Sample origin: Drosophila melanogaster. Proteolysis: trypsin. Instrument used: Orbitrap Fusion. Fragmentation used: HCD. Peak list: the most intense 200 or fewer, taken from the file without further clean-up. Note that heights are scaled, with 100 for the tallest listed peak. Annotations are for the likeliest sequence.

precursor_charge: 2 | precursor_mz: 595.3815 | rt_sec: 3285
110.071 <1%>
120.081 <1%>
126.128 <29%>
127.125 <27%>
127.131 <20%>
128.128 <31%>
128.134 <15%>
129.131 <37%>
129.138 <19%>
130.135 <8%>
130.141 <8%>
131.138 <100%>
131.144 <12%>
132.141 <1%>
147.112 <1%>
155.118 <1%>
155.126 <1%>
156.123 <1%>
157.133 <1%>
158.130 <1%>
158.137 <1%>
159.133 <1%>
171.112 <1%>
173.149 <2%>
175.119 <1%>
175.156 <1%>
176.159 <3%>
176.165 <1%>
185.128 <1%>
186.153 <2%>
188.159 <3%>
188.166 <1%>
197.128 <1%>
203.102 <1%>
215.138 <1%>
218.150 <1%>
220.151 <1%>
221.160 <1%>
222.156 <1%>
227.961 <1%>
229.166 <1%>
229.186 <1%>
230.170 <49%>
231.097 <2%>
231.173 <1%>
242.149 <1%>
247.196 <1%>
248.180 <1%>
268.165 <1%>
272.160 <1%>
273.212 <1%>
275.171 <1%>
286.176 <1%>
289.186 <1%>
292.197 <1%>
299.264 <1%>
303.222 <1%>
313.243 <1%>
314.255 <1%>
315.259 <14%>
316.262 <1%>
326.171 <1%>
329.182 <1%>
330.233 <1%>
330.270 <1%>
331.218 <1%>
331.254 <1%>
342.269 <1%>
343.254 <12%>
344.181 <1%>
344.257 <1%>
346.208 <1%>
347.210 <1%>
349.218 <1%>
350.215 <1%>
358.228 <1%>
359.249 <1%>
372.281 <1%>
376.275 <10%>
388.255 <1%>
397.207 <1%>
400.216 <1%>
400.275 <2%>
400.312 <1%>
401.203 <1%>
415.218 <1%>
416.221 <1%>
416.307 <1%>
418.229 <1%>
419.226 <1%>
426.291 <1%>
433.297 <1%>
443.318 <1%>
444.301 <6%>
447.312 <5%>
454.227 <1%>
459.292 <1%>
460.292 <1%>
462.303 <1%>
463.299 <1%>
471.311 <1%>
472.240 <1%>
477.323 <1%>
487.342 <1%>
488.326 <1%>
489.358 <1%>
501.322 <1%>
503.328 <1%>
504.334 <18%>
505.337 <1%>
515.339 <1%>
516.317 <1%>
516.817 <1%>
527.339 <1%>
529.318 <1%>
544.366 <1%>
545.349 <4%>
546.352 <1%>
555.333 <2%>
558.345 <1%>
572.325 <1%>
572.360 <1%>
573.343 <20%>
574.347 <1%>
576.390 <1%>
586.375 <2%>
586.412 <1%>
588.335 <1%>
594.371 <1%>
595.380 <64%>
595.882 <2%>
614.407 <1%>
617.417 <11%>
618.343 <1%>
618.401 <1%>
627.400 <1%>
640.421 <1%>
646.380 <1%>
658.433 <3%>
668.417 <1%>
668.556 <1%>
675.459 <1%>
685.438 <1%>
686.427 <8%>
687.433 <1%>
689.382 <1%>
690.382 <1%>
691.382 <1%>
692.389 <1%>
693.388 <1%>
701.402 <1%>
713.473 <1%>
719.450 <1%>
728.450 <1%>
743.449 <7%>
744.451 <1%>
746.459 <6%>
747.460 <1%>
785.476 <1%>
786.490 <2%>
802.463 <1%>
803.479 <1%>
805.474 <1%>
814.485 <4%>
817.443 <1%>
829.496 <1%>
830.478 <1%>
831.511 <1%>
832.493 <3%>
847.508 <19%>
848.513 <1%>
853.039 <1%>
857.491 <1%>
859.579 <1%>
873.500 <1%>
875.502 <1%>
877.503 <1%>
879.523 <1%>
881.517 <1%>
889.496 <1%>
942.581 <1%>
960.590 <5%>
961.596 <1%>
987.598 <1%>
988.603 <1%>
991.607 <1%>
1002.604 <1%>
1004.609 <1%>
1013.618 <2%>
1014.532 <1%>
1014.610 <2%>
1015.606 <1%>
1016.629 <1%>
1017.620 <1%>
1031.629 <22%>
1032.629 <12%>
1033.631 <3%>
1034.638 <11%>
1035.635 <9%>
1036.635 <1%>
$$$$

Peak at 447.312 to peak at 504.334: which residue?
gap=57.022; residue=glycine (G); residue mass=57.021

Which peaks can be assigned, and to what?
131.138 is tag reporter; 595.380 is p++; 230.170 is whole tag; 129.131 is tag reporter; 128.128 is tag reporter; 126.128 is tag reporter; 127.125 is tag reporter; 127.131 is tag reporter; 573.343 is b3; 129.138 is tag reporter; 847.508 is y6; 504.334 is y3; 128.134 is tag reporter; 315.259 is a1; 131.144 is tag reporter; 343.254 is b1; 617.417 is y4; 376.275 is y1; 130.135 is tag reporter; 130.141 is tag reporter; 686.427 is b4; 743.449 is b5; 746.459 is y5; 444.301 is b2; 447.312 is y2; 545.349 is a3; 814.485 is b6; 658.433 is a4; 595.882 is p++ iso1; 231.097 is internal TE; 555.333 is b3-H2O; 786.490 is a6; 586.375 is p-H2O++; 416.307 is a2; 728.450 is y5-H2O; 829.496 is y6-H2O; 426.291 is b2-H2O; 848.513 is y6 iso1; 231.173 is whole tag iso1; 344.181 is internal TEI; 574.347 is b3 iso1; 505.337 is y3 iso1; 203.102 is internal TE-CO; 344.257 is b1 iso1; 359.249 is y1-NH3; 242.149 is internal IGA; 687.433 is b4 iso1; 326.171 is internal TEI-H2O; 132.141 is tag reporter iso1; 401.203 is internal TEIG; 830.478 is y6-NH3; 747.460 is y5 iso1; 668.417 is b4-H2O; 744.451 is b5 iso1; 316.262 is a1 iso1; 171.112 is internal IG; 546.352 is a3 iso1

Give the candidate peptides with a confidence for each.
[TMT6plex]-ITEIGAK[TMT6plex]
Confidence: 0.99
Other contenders: nothing close

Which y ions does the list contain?
y1, y2, y3, y4, y5 and y6.